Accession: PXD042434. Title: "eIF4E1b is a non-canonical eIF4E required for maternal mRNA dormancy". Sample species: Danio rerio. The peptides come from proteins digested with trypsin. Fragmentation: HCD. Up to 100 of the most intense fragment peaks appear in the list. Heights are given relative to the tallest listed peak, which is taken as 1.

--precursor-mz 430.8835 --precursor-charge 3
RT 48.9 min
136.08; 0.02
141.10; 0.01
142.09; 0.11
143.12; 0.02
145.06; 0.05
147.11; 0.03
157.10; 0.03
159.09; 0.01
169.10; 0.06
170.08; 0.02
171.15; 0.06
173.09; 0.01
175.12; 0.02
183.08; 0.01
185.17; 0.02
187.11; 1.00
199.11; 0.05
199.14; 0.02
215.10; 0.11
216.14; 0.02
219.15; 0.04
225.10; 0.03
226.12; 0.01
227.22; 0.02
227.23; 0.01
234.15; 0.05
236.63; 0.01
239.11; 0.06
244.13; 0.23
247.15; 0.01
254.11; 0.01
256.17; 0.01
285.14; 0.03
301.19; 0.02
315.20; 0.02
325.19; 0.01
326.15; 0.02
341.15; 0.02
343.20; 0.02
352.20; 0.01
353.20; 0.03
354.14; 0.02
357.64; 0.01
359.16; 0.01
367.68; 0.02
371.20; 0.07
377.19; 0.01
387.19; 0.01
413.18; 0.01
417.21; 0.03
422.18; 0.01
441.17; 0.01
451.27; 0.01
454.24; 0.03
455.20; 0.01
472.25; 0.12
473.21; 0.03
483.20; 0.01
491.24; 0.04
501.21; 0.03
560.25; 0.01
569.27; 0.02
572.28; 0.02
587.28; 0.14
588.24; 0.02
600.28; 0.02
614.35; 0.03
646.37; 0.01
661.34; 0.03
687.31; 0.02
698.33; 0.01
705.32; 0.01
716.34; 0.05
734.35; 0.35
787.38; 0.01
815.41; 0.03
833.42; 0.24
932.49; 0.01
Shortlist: {"DVSGVVFDTHSK": "confident, 99%"}
Calculated mass: 1289.6252 Da
Mass error: +2.7 ppm
Backbone bonds with an ion: 9 of 11
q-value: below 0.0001
Protein's organism: Danio rerio
Precursor neutral mass: 1289.629 Da
Order taken from the database: D1-V2, S3-G4
Fragment assignments: 145.06 is int(SG), 147.11 is y1, 157.10 is int(GV), 171.15 is int(VV-CO), 187.11 is a2, 199.14 is int(VV), 215.10 is b2, 216.14 is y2-H2O, 219.15 is int(VF-CO), 225.10 is int(HS), 226.12 is int(VSG-H2O), 234.15 is y2, 236.63 is y4 2+, 239.11 is int(TH), 244.13 is int(VSG), 247.15 is int(VF), 256.17 is int(GVV), 285.14 is y5-H2O 2+, 326.15 is int(THS), 341.15 is b4-H2O, 343.20 is int(VSGV), 353.20 is y3-H2O, 354.14 is int(DTH), 359.16 is b4, 367.68 is y6 2+, 371.20 is y3, 417.21 is y7 2+, 441.17 is int(DTHS), 454.24 is y4-H2O, 472.25 is y4, 501.21 is int(FDTH), 569.27 is y5-H2O, 587.28 is y5, 716.34 is y6-H2O, 734.35 is y6, 815.41 is y7-H2O, 833.42 is y7, 932.49 is y8